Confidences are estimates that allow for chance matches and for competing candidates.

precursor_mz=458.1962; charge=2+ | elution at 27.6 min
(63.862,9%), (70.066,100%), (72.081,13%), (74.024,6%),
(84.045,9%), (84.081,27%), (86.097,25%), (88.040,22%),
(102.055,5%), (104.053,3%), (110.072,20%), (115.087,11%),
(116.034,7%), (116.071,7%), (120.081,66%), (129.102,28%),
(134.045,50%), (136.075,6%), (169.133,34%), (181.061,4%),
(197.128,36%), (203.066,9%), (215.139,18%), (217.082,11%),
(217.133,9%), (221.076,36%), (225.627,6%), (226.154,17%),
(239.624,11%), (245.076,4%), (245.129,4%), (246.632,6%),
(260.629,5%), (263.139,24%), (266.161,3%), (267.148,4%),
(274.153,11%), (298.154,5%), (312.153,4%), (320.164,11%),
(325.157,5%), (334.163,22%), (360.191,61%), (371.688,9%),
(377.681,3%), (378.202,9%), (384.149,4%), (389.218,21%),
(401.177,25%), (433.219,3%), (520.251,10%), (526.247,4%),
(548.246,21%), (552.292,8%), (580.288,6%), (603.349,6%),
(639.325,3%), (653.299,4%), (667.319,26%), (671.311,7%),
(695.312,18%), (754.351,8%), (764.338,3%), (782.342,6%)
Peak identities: 84.045 -> immonium E-H2O, 88.040 -> a1, 102.055 -> immonium E, 116.034 -> y1-H2O, 120.081 -> immonium F, 134.045 -> y1, 203.066 -> y2-H2O, 217.082 -> a2, 221.076 -> y2, 245.076 -> b2, 384.149 -> b3-NH3, 401.177 -> b3, 433.219 -> int(ERF), 520.251 -> a4, 548.246 -> b4, 580.288 -> int(ERFF), 653.299 -> y5-H2O, 667.319 -> a5, 671.311 -> y5, 695.312 -> b5, 754.351 -> a6, 764.338 -> b6-H2O, 782.342 -> b6
Top candidate: DERFFSD
Estimated probability: 0.95
PTMs: none
Calculated monoisotopic mass: 914.3770 Da
Precursor mass error: +0.9 ppm
Share of listed intensity explained: 37%
Bond coverage: 5 of 6
Specificity: one end was not made by the enzyme
Residues the ladder does not order: D1-E2

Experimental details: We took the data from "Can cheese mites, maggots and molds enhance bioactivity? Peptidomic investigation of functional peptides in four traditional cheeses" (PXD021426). Species listed for the study: Bos taurus and Ovis aries. Digested with trypsin. The instrument used was Q Exactive.